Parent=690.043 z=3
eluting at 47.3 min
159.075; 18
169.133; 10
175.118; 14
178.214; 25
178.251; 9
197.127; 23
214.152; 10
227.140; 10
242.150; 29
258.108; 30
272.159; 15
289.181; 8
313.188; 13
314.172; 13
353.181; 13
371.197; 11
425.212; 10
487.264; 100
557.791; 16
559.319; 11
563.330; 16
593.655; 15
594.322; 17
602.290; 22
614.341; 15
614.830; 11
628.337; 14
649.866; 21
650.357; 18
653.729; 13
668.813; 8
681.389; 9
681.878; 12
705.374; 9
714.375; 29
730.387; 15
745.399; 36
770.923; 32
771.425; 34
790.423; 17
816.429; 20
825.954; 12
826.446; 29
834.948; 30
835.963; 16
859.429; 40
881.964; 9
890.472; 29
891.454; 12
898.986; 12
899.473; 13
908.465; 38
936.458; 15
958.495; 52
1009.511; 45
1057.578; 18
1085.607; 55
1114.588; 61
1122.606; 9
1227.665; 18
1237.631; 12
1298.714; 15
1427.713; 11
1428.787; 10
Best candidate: SALQQLEALGVVEKDPTGGR 99%
Monoisotopic mass: 2067.0960 Da
Intensity explained: 54%
Bonds covered: 16 of 19
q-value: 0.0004
Assignments:
| m/z | ion |
|---|---|
| 159.075 | b2 |
| 175.118 | y1 |
| 242.150 | internal LQ |
| 272.159 | b3 |
| 313.188 | internal ALQ |
| 314.172 | internal LEA |
| 487.264 | y5 |
| 557.791 | y11++ |
| 602.290 | y6 |
| 614.341 | y12++ |
| 649.866 | y13++ |
| 705.374 | y14-H2O++ |
| 714.375 | y14++ |
| 730.387 | y7 |
| 770.923 | y15++ |
| 771.425 | y15++ iso1 |
| 825.954 | y16-H2O++ |
| 826.446 | y16-NH3++ |
| 834.948 | y16++ |
| 859.429 | y8 |
| 881.964 | b17-NH3++ |
| 890.472 | b17++ |
| 898.986 | y17++ |
| 958.495 | y9 |
| 1057.578 | y10 |
| 1114.588 | y11 |
| 1227.665 | y12 |
| 1298.714 | y13 |
Likely also present: AADLTYWELAAR (2+), giving b3 258.108, y5 559.319, y6 745.399, y7 908.465, y8 1009.511, y10 1237.631

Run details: Organism of origin: Pyropia haitanensis. Experimental condition: material: thalli; treatment: hydrated (control). Proteins were proteolysed with trypsin. Fragment spectra were generated by HCD and measured on Orbitrap Fusion Lumos.